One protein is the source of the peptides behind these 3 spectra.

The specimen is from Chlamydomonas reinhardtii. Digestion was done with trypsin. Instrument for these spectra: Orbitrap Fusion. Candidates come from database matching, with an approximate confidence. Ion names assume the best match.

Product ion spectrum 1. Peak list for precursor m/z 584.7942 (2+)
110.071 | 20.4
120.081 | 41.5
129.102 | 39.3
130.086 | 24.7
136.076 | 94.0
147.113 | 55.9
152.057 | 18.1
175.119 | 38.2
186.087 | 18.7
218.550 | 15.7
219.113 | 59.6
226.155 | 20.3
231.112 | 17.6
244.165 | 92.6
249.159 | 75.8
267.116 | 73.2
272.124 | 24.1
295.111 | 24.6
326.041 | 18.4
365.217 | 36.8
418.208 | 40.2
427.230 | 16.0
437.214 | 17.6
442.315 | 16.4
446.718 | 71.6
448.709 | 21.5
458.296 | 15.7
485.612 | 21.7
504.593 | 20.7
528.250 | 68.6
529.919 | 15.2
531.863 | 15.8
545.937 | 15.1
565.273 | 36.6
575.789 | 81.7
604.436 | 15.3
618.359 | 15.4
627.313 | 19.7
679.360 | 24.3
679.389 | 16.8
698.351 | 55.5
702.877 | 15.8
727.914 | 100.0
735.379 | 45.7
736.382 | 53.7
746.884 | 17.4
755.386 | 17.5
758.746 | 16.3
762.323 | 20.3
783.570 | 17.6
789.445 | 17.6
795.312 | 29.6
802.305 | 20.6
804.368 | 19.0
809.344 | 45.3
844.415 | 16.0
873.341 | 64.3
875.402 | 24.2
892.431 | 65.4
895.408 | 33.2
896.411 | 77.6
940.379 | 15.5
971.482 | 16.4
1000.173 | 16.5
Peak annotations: y1 +K (147.113), y3 +AF (365.217), y5 +FD (627.313), y6 +A (698.351), y7²⁺ +H (418.208), y8 +G (892.431), y8²⁺ (446.718), y9²⁺ +Y (528.250), b7 (804.368), b8 +A (875.402), y1-H2O (129.102), y1-NH3 (130.086), a2 (249.159), parent-H2O²⁺ (575.789), immonium H (110.071), immonium F (120.081), immonium Y (136.076)
Proposed peptides:
1. LYGHAFDAFK (confidence 0.99)

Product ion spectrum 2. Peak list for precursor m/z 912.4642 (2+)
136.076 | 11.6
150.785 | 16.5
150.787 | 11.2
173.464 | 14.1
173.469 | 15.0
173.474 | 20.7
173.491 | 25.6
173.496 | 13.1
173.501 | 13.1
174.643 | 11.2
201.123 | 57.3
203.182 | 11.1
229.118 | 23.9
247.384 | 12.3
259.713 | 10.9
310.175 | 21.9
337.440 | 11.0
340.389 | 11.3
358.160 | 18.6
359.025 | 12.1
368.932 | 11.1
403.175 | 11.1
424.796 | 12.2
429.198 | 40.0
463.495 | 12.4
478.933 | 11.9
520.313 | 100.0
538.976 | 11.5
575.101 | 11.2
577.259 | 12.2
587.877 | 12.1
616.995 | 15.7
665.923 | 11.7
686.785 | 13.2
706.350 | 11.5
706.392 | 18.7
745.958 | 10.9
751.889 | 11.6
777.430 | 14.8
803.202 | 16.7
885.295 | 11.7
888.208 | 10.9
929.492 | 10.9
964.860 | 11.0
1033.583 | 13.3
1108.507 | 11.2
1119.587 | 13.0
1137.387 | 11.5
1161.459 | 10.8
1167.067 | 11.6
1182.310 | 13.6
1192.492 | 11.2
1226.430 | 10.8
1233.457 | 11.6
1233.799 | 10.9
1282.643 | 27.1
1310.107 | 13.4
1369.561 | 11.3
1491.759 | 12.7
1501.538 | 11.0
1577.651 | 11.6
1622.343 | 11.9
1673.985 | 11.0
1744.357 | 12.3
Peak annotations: y2 +YK (310.175), y4 +PL (520.313), y5 +W (706.392), y6 +A (777.430), y9 +DNI (1119.587), y10 +Y (1282.643), b2 +DL (229.118), b3 +E (358.160), b4 +A (429.198), a2 (201.123), immonium Y (136.076)
Proposed peptides:
1. DLEALYDNIAWPLYK (confidence 0.99)

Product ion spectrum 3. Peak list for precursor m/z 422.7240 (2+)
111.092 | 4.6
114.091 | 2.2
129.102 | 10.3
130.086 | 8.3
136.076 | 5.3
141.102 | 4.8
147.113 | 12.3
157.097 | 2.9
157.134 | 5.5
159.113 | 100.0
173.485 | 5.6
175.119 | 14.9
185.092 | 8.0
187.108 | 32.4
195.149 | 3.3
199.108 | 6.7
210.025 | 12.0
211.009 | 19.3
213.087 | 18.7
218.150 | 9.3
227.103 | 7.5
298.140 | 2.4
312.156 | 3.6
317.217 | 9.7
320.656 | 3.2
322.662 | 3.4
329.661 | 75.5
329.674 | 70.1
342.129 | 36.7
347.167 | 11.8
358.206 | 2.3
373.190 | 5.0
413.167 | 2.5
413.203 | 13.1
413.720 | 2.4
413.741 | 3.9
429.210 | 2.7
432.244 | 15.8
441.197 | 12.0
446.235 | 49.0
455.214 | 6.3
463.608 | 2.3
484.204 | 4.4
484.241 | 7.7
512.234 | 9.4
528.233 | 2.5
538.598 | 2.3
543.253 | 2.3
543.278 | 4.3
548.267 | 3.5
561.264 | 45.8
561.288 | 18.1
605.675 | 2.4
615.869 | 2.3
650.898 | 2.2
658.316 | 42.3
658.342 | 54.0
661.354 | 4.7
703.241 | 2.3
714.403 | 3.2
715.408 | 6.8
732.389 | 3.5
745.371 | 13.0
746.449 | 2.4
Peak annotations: y1 +K (147.113), y2 +A (218.150), y3 +V (317.217), y4 +D (432.244), y5 +E (561.288), y6 +P (658.342), y6²⁺ (329.674), y7 +S (745.371), y7²⁺ (373.190), b2 +VS (187.108), b4 +PE (413.203), b5 +D (528.233), y1-H2O (129.102), y1-NH3 (130.086), y5-H2O (543.278), a2 (159.113), parent-H2O²⁺ (413.720), internal SP-CO (157.097), internal SP (185.092), internal PE-CO (199.108), internal PE (227.103), internal PED (342.129), internal PEDV (441.197), internal PEDVA (512.234)
Proposed peptides:
1. VSPEDVAK (confidence 0.99)

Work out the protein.
S1 motif domain-containing protein (CHLRE_12g490000v5, A0A2K3D261).

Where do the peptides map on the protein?
VSPEDVAK (91-98), DLEALYDNIAWPLYK (123-137), LYGHAFDAFK (138-147).

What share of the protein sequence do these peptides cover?
Covered: 33 of 333 residues = 10%.